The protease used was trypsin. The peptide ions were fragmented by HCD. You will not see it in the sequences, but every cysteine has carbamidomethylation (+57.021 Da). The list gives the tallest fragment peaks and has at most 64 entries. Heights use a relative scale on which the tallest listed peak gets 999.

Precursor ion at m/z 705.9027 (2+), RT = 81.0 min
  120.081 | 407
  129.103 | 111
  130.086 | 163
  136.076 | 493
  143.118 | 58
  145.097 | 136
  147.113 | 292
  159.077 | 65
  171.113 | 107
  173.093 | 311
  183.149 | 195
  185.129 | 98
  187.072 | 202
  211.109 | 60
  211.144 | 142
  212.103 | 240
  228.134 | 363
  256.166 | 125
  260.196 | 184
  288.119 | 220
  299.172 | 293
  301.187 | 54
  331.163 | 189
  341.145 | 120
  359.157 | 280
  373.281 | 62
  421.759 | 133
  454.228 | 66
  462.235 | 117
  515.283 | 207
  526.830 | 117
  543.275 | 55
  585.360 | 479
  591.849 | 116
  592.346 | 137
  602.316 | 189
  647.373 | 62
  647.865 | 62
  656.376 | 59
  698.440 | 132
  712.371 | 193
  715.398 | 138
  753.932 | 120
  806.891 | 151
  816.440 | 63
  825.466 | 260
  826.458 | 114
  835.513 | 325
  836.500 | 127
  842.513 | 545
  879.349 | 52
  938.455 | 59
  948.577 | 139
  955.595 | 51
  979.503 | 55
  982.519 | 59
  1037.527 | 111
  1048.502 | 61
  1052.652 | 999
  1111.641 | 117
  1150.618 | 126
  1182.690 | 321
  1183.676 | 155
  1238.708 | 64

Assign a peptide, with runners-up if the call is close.
ATGEPLPVISWLK
Confidence: almost certain, 99%

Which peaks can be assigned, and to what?
129.103 (y1-H2O), 130.086 (y1-NH3), 145.097 (a2), 147.113 (y1), 173.093 (b2), 212.103 (b3-H2O), 260.196 (y2), 288.119 (int TGE), 331.163 (a4), 341.145 (b4-H2O), 359.157 (b4), 421.759 (y7^2+), 526.830 (y9^2+), 842.513 (y7), 955.595 (y8), 1052.652 (y9), 1238.708 (y11)

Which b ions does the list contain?
b2 and b4.

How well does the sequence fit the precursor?
Error in ppm: -0.7 (calculated m/z 705.9032).